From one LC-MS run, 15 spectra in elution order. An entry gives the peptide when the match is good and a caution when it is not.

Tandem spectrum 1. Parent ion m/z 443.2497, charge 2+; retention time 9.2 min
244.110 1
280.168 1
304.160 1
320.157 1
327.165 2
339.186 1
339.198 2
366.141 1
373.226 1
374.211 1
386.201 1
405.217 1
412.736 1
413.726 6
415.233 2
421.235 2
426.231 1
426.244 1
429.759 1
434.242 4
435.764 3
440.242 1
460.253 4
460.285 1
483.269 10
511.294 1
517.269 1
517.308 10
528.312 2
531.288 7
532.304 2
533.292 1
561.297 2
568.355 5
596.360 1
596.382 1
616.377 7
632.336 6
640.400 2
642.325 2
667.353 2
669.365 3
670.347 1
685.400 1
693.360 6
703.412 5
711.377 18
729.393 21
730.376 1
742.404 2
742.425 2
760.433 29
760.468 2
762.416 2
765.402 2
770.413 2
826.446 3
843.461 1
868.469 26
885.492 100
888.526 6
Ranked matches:
1. RPTAGLDR, 0.99
Mods: none; Share of listed intensity explained: 55%; Organism: Brucella abortus
Ions assigned:
327.165: int. PTAG
386.201: y3-NH3
426.244: b4
434.242: parent-H2O^2
460.253: y4
483.269: b5
531.288: y5
568.355: a6
596.360: b6
632.336: y6
693.360: b7-H2O
711.377: b7
729.393: y7
885.492: parent

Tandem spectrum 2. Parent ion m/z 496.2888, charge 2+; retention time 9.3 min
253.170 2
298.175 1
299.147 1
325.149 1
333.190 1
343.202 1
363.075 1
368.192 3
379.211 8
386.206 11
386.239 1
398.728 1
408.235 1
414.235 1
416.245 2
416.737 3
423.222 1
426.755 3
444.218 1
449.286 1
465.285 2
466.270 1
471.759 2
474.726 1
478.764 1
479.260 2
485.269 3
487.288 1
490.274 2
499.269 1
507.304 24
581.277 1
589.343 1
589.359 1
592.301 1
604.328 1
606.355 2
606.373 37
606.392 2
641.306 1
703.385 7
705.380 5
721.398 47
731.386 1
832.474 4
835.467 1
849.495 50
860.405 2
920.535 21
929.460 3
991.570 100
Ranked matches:
1. AAKDVKFGR, 0.99
Mods: none; Share of listed intensity explained: 87%; Organism: Brucella abortus
Ions assigned:
253.170: b3-H2O
333.190: int. KFG
368.192: b4-H2O
379.211: y3
386.206: b4
414.235: int. AKDV
416.245: y7-H2O^2
416.737: y7-NH3^2
485.269: b5
487.288: parent-H2O^2
490.274: y4-NH3
507.304: y4
589.343: y5-NH3
606.373: y5
703.385: y6-H2O
721.398: y6
832.474: y7-NH3
849.495: y7
920.535: y8
991.570: parent

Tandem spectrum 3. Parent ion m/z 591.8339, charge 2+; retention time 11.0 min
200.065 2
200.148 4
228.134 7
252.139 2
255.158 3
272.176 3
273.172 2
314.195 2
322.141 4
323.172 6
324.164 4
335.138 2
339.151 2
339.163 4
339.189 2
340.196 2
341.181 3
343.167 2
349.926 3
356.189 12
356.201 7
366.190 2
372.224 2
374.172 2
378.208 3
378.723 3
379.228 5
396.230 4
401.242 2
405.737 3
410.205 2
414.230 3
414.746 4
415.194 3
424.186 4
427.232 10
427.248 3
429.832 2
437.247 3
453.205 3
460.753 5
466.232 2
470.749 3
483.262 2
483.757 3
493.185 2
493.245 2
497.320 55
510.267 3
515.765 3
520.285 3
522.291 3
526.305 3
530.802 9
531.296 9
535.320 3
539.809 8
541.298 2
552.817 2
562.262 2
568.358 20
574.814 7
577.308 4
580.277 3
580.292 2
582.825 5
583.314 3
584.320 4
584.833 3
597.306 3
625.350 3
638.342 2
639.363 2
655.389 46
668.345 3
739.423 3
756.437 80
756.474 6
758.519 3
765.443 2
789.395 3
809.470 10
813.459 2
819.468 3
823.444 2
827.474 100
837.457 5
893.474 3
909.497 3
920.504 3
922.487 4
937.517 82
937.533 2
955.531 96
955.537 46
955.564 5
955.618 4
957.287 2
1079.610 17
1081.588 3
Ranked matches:
1. NIQATSAPKPR, 0.99
Mods: none; Share of listed intensity explained: 62%; Organism: Brucella abortus
Ions assigned:
228.134: b2
339.163: b3-NH3
356.189: b3
378.723: y7^2
410.205: b4-NH3
427.232: b4
497.320: y4
510.267: b5-H2O
568.358: y5
582.825: parent-H2O^2
655.389: y6
756.437: y7
809.470: y8-H2O
827.474: y8
937.517: y9-H2O
955.531: y9

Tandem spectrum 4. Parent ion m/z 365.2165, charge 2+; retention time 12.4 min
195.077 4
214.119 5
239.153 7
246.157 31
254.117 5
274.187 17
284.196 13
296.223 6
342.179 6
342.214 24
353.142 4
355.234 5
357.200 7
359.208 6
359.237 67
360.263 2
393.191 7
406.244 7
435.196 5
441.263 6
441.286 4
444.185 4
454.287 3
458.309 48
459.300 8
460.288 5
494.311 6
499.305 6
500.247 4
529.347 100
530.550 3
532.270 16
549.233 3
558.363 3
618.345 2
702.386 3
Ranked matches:
1. EAAVIAR, 0.98
Mods: none; Share of listed intensity explained: 66%; Organism: Brucella abortus
Ions assigned:
246.157: y2
254.117: b3-H2O
284.196: int. AVI
342.214: y3-NH3
355.234: int. AAVI
359.237: y3
441.286: y4-NH3
458.309: y4
529.347: y5

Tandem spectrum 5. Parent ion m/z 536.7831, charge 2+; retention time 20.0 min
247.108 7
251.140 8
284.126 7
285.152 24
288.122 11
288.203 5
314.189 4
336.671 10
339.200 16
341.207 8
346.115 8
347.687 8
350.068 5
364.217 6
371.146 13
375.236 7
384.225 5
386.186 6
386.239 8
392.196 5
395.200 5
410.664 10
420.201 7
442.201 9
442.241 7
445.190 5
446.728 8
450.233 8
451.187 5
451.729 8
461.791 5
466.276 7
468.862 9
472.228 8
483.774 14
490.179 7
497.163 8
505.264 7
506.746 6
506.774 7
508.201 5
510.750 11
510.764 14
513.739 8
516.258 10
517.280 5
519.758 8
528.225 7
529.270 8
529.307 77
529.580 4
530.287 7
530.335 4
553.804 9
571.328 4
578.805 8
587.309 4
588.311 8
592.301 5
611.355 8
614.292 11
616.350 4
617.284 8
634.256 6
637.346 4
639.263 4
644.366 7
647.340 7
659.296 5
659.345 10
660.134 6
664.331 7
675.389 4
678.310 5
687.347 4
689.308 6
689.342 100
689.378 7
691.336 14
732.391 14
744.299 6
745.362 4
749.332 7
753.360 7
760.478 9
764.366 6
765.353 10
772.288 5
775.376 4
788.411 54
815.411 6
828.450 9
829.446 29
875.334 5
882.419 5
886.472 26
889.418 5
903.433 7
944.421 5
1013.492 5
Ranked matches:
1. ANVVC(+57.02)PGSIR, 0.99
Mods: carbamidomethylation on C5; Share of listed intensity explained: 25%; Organism: Brucella abortus
Ions assigned:
288.203: y2
375.236: y3
384.225: b4
529.307: y5
689.342: y6
788.411: y7

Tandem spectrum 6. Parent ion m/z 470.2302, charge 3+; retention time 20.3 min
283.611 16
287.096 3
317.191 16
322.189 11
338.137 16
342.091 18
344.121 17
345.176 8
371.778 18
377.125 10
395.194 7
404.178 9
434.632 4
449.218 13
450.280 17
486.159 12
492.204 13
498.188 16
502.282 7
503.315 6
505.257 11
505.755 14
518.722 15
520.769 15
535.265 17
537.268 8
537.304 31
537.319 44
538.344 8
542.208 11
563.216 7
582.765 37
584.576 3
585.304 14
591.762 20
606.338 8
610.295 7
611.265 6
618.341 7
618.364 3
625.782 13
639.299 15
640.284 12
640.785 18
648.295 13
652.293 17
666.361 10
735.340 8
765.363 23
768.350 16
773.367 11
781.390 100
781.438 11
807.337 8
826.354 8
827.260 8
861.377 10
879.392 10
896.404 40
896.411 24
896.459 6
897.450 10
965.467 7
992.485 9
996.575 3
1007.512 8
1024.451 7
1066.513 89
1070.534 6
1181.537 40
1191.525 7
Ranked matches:
1. IDYLPSSMGAQAR, 0.75
2. anything else, 0.25
Ions assigned:
395.194: y8-H2O^2
502.282: y5
505.257: b4
639.299: y12-H2O^2
648.295: y12^2

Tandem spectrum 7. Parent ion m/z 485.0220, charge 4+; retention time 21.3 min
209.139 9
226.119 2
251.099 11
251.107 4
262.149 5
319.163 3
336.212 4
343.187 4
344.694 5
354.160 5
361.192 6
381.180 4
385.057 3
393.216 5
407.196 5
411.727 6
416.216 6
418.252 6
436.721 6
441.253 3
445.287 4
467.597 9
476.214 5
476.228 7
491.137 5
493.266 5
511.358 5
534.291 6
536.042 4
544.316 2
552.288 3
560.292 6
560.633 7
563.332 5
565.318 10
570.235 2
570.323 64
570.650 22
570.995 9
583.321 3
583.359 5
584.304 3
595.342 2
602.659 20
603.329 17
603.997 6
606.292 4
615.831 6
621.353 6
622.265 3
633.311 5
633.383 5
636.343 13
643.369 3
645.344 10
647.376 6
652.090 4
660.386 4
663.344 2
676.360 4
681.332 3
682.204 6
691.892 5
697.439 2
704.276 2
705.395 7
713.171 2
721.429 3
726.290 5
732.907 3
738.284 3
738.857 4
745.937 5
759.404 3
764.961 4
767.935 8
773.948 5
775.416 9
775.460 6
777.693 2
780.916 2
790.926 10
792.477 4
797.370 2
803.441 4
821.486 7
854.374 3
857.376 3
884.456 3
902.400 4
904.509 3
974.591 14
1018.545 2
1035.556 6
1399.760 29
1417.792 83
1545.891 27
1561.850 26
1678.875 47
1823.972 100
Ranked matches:
1. IDYKPRPDLVRPAPGDK, 0.99
Mods: none; Share of listed intensity explained: 35%; Organism: Brucella abortus
Ions assigned:
226.119: int. APG
319.163: y3
407.196: int. DYK
411.727: y8-NH3^2
416.216: y4
493.266: b8^2
534.291: y10^2
570.323: y15^3
584.304: y6
1417.792: y13
1545.891: y14
1823.972: y16

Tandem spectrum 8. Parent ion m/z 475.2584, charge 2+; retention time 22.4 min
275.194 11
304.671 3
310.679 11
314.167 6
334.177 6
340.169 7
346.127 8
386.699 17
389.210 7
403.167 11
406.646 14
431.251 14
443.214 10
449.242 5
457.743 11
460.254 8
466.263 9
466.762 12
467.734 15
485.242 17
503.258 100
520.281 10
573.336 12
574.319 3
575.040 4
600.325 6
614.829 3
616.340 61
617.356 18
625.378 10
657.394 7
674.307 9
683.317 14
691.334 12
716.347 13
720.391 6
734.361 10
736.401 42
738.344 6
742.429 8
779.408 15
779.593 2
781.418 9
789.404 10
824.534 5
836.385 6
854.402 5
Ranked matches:
1. GLYIEAQR, 0.90
Mods: none; Share of listed intensity explained: 34%; Organism: Brucella abortus
Ions assigned:
334.177: b3
466.263: parent-H2O^2
485.242: y4-H2O
503.258: y4
616.340: y5
779.408: y6

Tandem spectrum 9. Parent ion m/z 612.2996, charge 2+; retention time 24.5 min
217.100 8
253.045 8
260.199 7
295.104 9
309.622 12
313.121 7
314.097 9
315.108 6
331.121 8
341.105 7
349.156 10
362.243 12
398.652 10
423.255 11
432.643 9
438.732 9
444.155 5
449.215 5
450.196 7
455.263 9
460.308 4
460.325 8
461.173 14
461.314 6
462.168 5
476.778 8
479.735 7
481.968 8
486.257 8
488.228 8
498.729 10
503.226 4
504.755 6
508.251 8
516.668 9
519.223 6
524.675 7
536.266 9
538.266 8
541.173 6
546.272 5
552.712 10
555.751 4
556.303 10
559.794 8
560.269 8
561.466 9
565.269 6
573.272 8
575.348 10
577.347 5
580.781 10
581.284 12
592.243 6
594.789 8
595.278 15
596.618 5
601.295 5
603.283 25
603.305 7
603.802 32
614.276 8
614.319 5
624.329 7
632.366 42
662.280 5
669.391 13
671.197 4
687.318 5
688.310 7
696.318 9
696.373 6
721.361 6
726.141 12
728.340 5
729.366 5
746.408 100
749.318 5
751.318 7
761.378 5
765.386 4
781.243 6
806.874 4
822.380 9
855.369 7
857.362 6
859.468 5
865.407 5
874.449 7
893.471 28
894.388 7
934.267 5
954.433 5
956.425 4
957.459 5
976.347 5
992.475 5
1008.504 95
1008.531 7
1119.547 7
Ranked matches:
1. NTDFNGDVTIK, 0.99
Mods: none; Share of listed intensity explained: 37%; Organism: Brucella abortus
Ions assigned:
260.199: y2
314.097: b3-NH3
331.121: b3
438.732: y8-NH3^2
460.308: y4
461.173: b4-NH3
504.755: y9^2
546.272: y10-H2O^2
575.348: y5
592.243: b5
603.283: parent-H2O^2
632.366: y6
729.366: y7-NH3
746.408: y7
893.471: y8
1008.504: y9

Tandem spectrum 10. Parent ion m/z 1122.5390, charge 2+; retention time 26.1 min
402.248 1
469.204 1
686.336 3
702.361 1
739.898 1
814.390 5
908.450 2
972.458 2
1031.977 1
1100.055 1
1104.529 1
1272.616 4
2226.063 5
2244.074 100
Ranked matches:
1. LAEDGSIQGTPEVTSGGGADGVAR, 0.90
Mods: none; Share of listed intensity explained: 92%; Organism: Brucella abortus
Ions assigned:
402.248: y4
686.336: b7
702.361: y8
814.390: b8
908.450: y20^2
972.458: b10
1272.616: y14
2244.074: parent

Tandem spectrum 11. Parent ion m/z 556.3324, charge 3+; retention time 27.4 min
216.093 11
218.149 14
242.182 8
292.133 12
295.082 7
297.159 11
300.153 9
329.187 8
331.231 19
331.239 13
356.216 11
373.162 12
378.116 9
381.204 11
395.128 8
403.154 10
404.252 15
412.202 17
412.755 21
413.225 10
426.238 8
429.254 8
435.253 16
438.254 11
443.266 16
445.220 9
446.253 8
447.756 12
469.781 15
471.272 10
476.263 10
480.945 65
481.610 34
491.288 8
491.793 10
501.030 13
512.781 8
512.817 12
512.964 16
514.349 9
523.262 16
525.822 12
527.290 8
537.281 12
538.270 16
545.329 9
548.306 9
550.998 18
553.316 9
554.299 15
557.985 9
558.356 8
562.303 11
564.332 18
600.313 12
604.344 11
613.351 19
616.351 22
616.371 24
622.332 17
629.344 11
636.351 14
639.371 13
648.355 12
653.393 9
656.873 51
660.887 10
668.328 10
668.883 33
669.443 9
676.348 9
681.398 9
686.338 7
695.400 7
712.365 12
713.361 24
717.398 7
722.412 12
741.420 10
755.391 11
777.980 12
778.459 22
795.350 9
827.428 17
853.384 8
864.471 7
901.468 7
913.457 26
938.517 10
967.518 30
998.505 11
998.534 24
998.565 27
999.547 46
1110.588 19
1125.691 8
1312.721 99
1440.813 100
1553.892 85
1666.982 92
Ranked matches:
1. ILKGEKPGDIAVDIAK, 0.99
Mods: none; Share of listed intensity explained: 31%; Organism: Brucella abortus
Ions assigned:
218.149: y2
331.231: y3
446.253: y4
545.329: y5
553.316: b11-NH3^2
616.371: y6
648.355: y13-NH3^2
668.883: b13^2
938.517: b9
998.565: y10
1312.721: y13
1440.813: y14
1553.892: y15
1666.982: parent

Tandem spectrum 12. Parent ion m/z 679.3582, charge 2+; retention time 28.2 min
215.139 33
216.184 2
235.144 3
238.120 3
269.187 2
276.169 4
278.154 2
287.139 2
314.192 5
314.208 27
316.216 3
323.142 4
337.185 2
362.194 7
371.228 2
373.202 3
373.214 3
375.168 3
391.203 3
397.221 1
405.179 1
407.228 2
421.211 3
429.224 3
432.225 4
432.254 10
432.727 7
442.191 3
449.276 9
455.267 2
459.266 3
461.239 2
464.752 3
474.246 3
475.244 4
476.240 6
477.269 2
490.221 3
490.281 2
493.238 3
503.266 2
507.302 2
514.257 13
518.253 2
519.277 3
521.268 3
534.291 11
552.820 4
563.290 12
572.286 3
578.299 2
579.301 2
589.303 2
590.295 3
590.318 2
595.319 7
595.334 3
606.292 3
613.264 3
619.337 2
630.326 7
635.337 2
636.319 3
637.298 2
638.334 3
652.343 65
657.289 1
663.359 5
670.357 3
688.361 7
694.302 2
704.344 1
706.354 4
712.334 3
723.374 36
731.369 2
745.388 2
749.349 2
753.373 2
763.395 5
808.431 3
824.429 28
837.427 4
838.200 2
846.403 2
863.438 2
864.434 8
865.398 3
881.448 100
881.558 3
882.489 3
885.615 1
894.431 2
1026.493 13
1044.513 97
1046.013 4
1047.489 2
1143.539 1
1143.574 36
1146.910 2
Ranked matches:
1. TLVYGTAGYGVTR, 0.99
Mods: none; Share of listed intensity explained: 73%; Organism: Brucella abortus
Ions assigned:
215.139: b2
276.169: y2
314.208: b3
362.194: y7^2
432.225: y9-H2O^2
432.254: y4
449.276: a4
459.266: b4-H2O
477.269: b4
534.291: b5
563.290: y11-H2O^2
572.286: y11^2
578.299: y5-NH3
595.319: y5
635.337: b6
652.343: y6
670.357: parent-H2O^2
688.361: b7-H2O
706.354: y7-NH3
723.374: y7
745.388: b8-H2O
763.395: b8
824.429: y8
863.438: y9-H2O
864.434: y9-NH3
881.448: y9
1026.493: y10-H2O
1044.513: y10
1143.574: y11

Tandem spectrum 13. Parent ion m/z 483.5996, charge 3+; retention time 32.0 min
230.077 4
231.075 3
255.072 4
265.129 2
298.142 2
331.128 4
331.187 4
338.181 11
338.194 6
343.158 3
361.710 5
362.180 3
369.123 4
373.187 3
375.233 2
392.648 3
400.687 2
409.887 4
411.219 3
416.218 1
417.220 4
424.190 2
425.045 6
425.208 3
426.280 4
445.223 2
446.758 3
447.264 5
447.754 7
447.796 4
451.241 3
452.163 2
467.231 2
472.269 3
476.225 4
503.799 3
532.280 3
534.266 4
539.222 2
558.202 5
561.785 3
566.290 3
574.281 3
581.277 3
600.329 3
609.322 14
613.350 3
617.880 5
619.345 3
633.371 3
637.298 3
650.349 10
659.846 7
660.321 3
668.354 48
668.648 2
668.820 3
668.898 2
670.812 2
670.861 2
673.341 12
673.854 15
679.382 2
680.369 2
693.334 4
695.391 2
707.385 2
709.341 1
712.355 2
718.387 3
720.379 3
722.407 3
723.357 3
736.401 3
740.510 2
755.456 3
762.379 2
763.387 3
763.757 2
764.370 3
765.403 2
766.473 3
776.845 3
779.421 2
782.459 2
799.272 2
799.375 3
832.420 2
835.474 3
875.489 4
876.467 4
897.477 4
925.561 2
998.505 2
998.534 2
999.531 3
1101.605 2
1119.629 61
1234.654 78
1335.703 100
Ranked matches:
1. LTDNILGRVEYR, 0.99
Mods: none; Share of listed intensity explained: 56%; Organism: Brucella abortus
Ions assigned:
230.077: int. DN
331.128: int. TDN
338.181: y2
426.280: int. LGRV
446.758: y7^2
467.231: y3
566.290: y4
609.322: y10-NH3^2
659.846: y11-NH3^2
668.354: y11^2
722.407: y5
762.379: y6-NH3
779.421: y6
875.489: y7-NH3
1101.605: y9-H2O
1119.629: y9
1234.654: y10
1335.703: y11

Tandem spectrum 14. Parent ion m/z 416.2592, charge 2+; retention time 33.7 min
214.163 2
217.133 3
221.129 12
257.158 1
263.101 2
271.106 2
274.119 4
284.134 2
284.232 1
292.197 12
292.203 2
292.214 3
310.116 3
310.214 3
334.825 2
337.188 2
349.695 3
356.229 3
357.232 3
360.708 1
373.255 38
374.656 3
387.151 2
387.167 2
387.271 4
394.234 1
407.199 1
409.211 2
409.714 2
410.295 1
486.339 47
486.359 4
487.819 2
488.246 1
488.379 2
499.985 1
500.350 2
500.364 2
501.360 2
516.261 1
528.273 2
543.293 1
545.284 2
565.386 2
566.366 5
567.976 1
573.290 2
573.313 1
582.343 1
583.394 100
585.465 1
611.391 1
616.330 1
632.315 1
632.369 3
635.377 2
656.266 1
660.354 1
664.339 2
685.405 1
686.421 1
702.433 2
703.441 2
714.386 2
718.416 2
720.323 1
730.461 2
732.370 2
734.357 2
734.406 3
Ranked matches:
1. TFPIVVR, 0.98
Mods: none; Share of listed intensity explained: 65%; Organism: Brucella abortus
Ions assigned:
221.129: a2
257.158: y2-NH3
292.197: y5^2
310.214: int. PIV
356.229: y3-NH3
373.255: y3
486.339: y4
566.366: y5-NH3
583.394: y5
730.461: y6

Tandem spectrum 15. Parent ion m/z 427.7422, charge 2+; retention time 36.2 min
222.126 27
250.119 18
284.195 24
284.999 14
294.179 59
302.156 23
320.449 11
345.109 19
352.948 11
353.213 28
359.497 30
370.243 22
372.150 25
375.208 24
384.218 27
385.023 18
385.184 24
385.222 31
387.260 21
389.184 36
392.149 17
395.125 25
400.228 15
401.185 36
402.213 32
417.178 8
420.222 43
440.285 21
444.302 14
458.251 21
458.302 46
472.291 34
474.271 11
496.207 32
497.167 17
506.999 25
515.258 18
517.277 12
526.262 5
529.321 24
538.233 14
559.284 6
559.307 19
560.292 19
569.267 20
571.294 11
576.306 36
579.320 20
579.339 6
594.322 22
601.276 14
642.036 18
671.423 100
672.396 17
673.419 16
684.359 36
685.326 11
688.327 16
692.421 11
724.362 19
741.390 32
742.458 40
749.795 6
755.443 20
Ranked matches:
1. LGLNYKF, 0.90
Mods: none; Share of listed intensity explained: 11%; Organism: Brucella abortus
Ions assigned:
284.195: b3
294.179: y2
684.359: y5
724.362: y6-NH3
741.390: y6

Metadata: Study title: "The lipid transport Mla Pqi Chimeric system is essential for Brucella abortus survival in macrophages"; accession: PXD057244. The sample was sourced from Brucella abortus. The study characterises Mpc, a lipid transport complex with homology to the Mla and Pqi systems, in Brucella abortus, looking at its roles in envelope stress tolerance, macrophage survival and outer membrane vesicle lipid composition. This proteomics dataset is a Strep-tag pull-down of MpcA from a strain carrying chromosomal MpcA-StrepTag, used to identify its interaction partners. Protease used: trypsin. These spectra were measured on timsTOF Pro.